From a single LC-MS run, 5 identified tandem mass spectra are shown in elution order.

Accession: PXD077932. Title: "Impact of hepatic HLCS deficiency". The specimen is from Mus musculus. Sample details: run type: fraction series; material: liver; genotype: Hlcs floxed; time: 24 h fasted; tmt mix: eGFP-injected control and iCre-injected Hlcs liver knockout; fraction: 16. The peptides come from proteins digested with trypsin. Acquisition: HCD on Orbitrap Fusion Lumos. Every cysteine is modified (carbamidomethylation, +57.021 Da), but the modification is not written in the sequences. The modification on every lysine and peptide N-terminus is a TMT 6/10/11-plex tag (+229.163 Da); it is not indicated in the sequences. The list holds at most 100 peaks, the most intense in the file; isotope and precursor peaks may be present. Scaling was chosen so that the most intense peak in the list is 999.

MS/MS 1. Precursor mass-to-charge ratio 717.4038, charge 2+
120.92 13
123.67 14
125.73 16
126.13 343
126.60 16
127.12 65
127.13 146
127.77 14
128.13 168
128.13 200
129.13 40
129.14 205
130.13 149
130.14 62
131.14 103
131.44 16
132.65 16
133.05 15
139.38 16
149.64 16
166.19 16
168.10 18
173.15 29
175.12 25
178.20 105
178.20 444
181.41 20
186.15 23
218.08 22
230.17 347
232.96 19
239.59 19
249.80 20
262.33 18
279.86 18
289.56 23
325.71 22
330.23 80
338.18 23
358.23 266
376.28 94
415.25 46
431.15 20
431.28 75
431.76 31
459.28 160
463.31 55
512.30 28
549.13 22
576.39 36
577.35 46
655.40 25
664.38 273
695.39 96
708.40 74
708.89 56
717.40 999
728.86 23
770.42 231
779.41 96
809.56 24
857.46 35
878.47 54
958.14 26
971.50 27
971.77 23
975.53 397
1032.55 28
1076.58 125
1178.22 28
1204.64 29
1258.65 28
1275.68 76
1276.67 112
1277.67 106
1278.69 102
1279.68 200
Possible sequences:
#1 QTPVDSNSK, probability 99%
Protein's organism: Mus musculus
Interpreted peaks:
reporter ion	126.13
reporter ion	127.12
reporter ion	127.13
reporter ion	128.13
reporter ion	128.13
reporter ion	129.13
reporter ion	129.14
reporter ion	130.13
reporter ion	130.14
reporter ion	131.14
intact tag	230.17
a1	330.23
b1	358.23
y1	376.28
a2	431.28
b2	459.28
y2	463.31
y3	577.35
b4	655.40
y4	664.38
p-H2O++	708.40
p-NH3++	708.89
p++	717.40
b5	770.42
y5	779.41
b6	857.46
y6	878.47
b7	971.50
y7	975.53
y8	1076.58

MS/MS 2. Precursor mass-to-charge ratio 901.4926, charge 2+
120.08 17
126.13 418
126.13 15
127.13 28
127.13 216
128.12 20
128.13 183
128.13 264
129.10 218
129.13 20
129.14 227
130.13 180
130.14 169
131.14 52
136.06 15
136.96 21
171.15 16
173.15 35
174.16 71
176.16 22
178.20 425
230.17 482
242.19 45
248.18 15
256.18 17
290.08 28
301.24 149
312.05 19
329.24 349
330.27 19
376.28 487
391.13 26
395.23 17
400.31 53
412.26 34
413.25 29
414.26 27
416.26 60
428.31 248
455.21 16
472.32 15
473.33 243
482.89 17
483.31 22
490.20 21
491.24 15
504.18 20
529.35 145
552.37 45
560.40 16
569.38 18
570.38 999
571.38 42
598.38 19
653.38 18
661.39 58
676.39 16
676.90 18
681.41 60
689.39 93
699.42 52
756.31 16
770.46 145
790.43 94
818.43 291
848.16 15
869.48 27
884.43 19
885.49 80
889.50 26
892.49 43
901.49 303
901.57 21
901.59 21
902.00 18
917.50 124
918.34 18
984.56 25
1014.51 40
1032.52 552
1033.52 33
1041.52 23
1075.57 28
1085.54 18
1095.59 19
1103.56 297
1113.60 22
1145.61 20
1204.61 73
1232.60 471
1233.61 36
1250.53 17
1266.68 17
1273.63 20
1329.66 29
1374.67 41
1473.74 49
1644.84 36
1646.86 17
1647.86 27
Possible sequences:
#1 VVTCEVDAEPPK, probability 99%
Protein's organism: Mus musculus
Interpreted peaks:
reporter ion	126.13
reporter ion	126.13
reporter ion	127.13
reporter ion	127.13
reporter ion	128.12
reporter ion	128.13
reporter ion	128.13
reporter ion	129.13
reporter ion	129.14
reporter ion	130.13
reporter ion	130.14
reporter ion	131.14
intact tag	230.17
int CE	290.08
a1	301.24
b1	329.24
y1	376.28
int TCE	391.13
a2	400.31
b2	428.31
y2	473.33
int VTCE	490.20
int CEVD	504.18
b3	529.35
y3-H2O	552.37
y3	570.38
y3 13C	571.38
a4	661.39
y4-H2O	681.41
b4	689.39
y4	699.42
y5	770.46
a5	790.43
b5	818.43
y6	885.49
a6	889.50
p-H2O++	892.49
p++	901.49
p++ 13C	902.00
b6	917.50
y7	984.56
b7-H2O	1014.51
b7	1032.52
b7 13C	1033.52
a8	1075.57
b8-H2O	1085.54
y8-H2O	1095.59
b8	1103.56
y8	1113.60
a9	1204.61
b9	1232.60
b9 13C	1233.61
y9	1273.63
b10	1329.66
y10	1374.67
y11	1473.74

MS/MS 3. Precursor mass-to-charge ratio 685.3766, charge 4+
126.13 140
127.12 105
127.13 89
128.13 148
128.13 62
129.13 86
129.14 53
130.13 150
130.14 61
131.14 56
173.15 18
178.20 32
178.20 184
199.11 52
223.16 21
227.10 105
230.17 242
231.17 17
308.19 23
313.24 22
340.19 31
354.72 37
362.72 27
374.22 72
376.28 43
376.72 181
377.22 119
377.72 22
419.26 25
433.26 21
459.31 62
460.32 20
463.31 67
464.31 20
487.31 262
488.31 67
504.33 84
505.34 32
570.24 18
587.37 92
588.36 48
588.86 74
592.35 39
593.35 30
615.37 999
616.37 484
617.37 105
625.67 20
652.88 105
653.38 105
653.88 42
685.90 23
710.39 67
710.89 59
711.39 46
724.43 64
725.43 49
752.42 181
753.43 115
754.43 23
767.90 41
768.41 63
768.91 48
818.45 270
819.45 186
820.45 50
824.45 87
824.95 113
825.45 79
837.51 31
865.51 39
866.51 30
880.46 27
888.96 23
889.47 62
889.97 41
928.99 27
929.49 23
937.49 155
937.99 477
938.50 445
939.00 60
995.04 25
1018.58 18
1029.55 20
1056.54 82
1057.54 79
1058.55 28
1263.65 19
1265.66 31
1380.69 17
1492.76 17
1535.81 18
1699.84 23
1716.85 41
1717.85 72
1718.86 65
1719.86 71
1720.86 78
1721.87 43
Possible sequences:
#1 GSIQHLPELDDEKPEESK, probability 99%
Protein's organism: Mus musculus
Interpreted peaks:
reporter ion	126.13
reporter ion	127.12
reporter ion	127.13
reporter ion	128.13
reporter ion	128.13
reporter ion	129.13
reporter ion	129.14
reporter ion	130.13
reporter ion	130.14
reporter ion	131.14
int PE-CO	199.11
y2-H2O++	223.16
int PE	227.10
intact tag	230.17
intact tag 13C	231.17
int LPE	340.19
b2	374.22
y1	376.28
b5++	376.72
b5++ 13C	377.22
b5++ 13C2	377.72
b6++	433.26
a3	459.31
a3 13C	460.32
y2	463.31
y2 13C	464.31
b3	487.31
b3 13C	488.31
int PELDD	570.24
a4	587.37
y6++	588.36
y3	592.35
y3 13C	593.35
b4	615.37
b4 13C	616.37
b4 13C2	617.37
y7++	652.88
y7++ 13C	653.38
y7++ 13C2	653.88
y8++	710.39
y8++ 13C	710.89
y8++ 13C2	711.39
a5	724.43
a5 13C	725.43
b5	752.42
b5 13C	753.43
b5 13C2	754.43
y9++	767.90
y9++ 13C	768.41
y9++ 13C2	768.91
y5	818.45
y5 13C	819.45
y5 13C2	820.45
y10++	824.45
y10++ 13C	824.95
y10++ 13C2	825.45
a6	837.51
b6	865.51
b6 13C	866.51
y11++	888.96
y12++	937.49

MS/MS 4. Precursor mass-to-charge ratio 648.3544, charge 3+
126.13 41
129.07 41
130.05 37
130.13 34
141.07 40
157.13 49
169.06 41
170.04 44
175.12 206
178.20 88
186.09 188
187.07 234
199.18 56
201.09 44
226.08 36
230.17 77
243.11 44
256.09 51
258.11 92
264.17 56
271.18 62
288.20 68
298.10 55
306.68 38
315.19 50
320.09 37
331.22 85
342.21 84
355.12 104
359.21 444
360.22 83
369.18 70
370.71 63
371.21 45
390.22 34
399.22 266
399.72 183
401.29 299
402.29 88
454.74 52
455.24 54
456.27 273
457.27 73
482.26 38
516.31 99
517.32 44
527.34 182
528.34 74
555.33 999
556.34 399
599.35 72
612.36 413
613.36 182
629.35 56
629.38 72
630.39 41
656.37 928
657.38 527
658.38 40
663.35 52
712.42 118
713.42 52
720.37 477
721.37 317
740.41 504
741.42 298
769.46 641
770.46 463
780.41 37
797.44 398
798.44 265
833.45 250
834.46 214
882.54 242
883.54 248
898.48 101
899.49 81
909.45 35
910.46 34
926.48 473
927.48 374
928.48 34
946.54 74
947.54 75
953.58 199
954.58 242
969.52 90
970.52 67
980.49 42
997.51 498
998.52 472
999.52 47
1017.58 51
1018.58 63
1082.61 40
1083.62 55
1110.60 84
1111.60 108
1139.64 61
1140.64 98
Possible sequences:
#1 EPVGQGEALLGM[Oxidation]DLLR, probability 99%
Protein's organism: Mus musculus
Interpreted peaks:
reporter ion	126.13
reporter ion	130.13
int GE-H2O	169.06
y1	175.12
int GQ	186.09
int GE	187.07
int EA	201.09
intact tag	230.17
int GQG	243.11
int GEA	258.11
y2-NH3	271.18
y2	288.20
int GM[Oxidation]D	320.09
a1	331.22
b1	359.21
b1 13C	360.22
y3	401.29
y3 13C	402.29
b2	456.27
b2 13C	457.27
y4	516.31
y4 13C	517.32
a3	527.34
a3 13C	528.34
b3	555.33
b3 13C	556.34
y5-CH4SO	599.35
b4	612.36
b4 13C	613.36
y6-CH4SO	656.37
y6-CH4SO 13C	657.38
y6-CH4SO 13C2	658.38
y5	663.35
a5	712.42
a5 13C	713.42
y6	720.37
y6 13C	721.37
b5	740.41
b5 13C	741.42
y7-CH4SO	769.46
y7-CH4SO 13C	770.46
b6-NH3	780.41
b6	797.44
b6 13C	798.44
y7	833.45
y7 13C	834.46
y8-CH4SO	882.54
y8-CH4SO 13C	883.54
a7	898.48
a7 13C	899.49
b7-NH3	909.45
b7-NH3 13C	910.46
b7	926.48
b7 13C	927.48
b7 13C2	928.48
y8	946.54
y8 13C	947.54
y9-CH4SO	953.58
a8	969.52
a8 13C	970.52
b8-NH3	980.49
b8	997.51
b8 13C	998.52
b8 13C2	999.52
y9	1017.58
y9 13C	1018.58
b9	1110.60
b9 13C	1111.60
y11-CH4SO	1139.64

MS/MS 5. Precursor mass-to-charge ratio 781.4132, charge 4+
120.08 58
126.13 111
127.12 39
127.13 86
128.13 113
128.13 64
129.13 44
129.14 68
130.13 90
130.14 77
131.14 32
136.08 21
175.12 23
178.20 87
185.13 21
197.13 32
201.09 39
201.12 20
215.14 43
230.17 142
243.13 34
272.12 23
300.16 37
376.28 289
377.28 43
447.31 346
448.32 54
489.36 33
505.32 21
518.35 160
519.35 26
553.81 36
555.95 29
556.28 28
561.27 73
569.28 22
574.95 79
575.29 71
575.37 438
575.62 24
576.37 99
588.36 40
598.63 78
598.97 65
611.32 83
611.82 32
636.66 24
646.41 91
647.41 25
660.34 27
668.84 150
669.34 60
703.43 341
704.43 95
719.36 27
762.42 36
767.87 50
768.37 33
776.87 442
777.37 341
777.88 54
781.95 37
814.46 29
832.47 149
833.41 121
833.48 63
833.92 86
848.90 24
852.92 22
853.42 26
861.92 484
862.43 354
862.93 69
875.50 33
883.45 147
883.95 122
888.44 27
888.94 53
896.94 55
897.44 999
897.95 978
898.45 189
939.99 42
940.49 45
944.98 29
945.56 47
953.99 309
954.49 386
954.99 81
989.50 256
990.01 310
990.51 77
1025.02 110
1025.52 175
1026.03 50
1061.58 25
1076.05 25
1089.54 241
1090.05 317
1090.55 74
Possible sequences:
#1 SEDSTKDDTDLGALAAEIEGAGAAK, probability 99%
Protein's organism: Mus musculus
Interpreted peaks:
reporter ion	126.13
reporter ion	127.12
reporter ion	127.13
reporter ion	128.13
reporter ion	128.13
reporter ion	129.13
reporter ion	129.14
reporter ion	130.13
reporter ion	130.14
reporter ion	131.14
int AL	185.13
int AE	201.09
int EI-CO	215.14
intact tag	230.17
int EI	243.13
int AAE	272.12
int IEG	300.16
y1	376.28
y1 13C	377.28
y2	447.31
y2 13C	448.32
y3	518.35
y3 13C	519.35
b6++	553.81
b3	561.27
y4	575.37
y4 13C	576.37
b7++	611.32
b7++ 13C	611.82
y5	646.41
y5 13C	647.41
b8++	668.84
b8++ 13C	669.34
y6	703.43
y6 13C	704.43
b9++	719.36
b10-H2O++	767.87
b10-H2O++ 13C	768.37
b10++	776.87
b10++ 13C	777.37
b10++ 13C2	777.88
y7-H2O	814.46
y7	832.47
b11++	833.41
y7 13C	833.48
b11++ 13C	833.92
b12-H2O++	852.92
b12-H2O++ 13C	853.42
b12++	861.92
b12++ 13C	862.43
b12++ 13C2	862.93
b13-H2O++	888.44
b13-H2O++ 13C	888.94
b13++	897.44
b13++ 13C	897.95
b13++ 13C2	898.45
b14-H2O++	944.98
y8	945.56
b14++	953.99
b14++ 13C	954.49
b14++ 13C2	954.99
b15++	989.50
b15++ 13C	990.01
b15++ 13C2	990.51
b16++	1025.02
b16++ 13C	1025.52
b16++ 13C2	1026.03
b17++	1089.54
b17++ 13C	1090.05
b17++ 13C2	1090.55